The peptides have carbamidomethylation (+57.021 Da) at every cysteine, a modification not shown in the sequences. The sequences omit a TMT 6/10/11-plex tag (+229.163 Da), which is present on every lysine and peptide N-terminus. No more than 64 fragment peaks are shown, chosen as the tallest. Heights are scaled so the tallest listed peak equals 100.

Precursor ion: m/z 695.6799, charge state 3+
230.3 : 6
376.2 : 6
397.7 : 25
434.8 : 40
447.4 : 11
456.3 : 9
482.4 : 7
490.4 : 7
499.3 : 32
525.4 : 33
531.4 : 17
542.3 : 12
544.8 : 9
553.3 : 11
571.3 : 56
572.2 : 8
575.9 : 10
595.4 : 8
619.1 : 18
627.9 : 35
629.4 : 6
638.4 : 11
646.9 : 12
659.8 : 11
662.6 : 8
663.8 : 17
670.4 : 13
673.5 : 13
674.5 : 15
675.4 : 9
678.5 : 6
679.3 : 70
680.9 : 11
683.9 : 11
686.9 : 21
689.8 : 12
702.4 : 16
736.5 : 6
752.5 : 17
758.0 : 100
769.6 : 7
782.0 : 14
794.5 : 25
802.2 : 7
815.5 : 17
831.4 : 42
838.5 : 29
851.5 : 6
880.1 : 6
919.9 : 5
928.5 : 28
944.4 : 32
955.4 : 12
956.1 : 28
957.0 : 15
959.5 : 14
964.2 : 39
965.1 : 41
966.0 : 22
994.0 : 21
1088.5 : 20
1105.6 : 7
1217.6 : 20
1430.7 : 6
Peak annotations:
542.3 → y4
769.6 → y6 +NI
434.8 → y7++ +V
499.3 → y8++ +E
627.9 → y10++ +QE
758.0 → y12++ +ME
815.5 → y13++ +D
880.1 → y14++ +E
456.3 → b2 +PE
571.3 → b3 +D
702.4 → b4 +M
831.4 → b5 +E
959.5 → b6 +Q
1088.5 → b7 +E
544.8 → b7++
1217.6 → b8 +E
1430.7 → b10 +VN
956.1 → b14++
525.4 → y4-NH3
638.4 → y5-NH3
752.5 → y6-NH3
851.5 → y7-NH3
490.4 → y8-H2O++
619.1 → y10-H2O++
553.3 → b3-H2O
689.8 → precursor-H2O+++
572.2 → b3 isotope
Peptide matches:
- PEDMEQEEVNIPNRR	firm
Mods: only the fixed ones
Elemental formula: C83[13C]4H142N25[15N]O31S
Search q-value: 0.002
Source protein: Isoform 2 of Methionine adenosyltransferase 2 subunit beta (MAT2B, Q9NZL9-2)
Position in protein: 5-19
Peptide ends: one end was not made by the enzyme
Stretches of unproven order: P12-R14

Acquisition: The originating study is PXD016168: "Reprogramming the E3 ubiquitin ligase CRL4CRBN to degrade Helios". The sample was taken from Homo sapiens. Sample details: run type: fraction series; strain: Jurkat; material: cells; health: T-cell acute lymphoblastic leukemia cell line; time: 4 hours; tmt channels: vehicle (DMSO) x3, ALV1 1 µM, ALV2 1 µM; fraction: 11. The protease used was trypsin. The instrument in this experiment was Orbitrap Fusion Lumos; ions were fragmented by CID. Low-resolution MS/MS; allow 0.5 m/z on fragment masses.